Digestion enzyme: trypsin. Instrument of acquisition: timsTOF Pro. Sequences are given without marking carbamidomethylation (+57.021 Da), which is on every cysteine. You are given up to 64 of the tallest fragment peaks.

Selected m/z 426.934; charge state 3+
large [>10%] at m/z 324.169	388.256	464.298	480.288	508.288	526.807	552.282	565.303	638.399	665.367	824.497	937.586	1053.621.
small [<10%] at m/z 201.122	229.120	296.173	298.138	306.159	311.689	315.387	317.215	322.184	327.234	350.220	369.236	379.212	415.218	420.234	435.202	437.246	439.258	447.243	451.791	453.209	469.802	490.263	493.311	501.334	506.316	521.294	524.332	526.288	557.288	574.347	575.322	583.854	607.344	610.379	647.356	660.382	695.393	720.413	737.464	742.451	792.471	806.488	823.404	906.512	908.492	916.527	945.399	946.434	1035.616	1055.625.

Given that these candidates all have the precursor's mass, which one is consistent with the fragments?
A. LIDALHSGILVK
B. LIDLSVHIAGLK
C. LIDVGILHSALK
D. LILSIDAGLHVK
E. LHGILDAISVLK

Select B (LIDLSVHIAGLK). Count the b and y ions that match: 2 for A, 9 for B, 2 for C, 1 for D and 1 for E.

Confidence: 99%
Identified fragments:
  201.12 internal-LS
  229.12 internal-ID
  317.22 y3
  322.18 internal-HIA
  350.22 internal-VHI
  369.24 y7 2+
  388.26 y4
  415.22 internal-DLSV
  437.25 internal-LSVH
  501.33 y5
  526.81 y10 2+
  574.35 y11-H2O 2+
  638.40 y6
  737.46 y7
  806.49 y8-H2O
  824.50 y8
  937.59 y9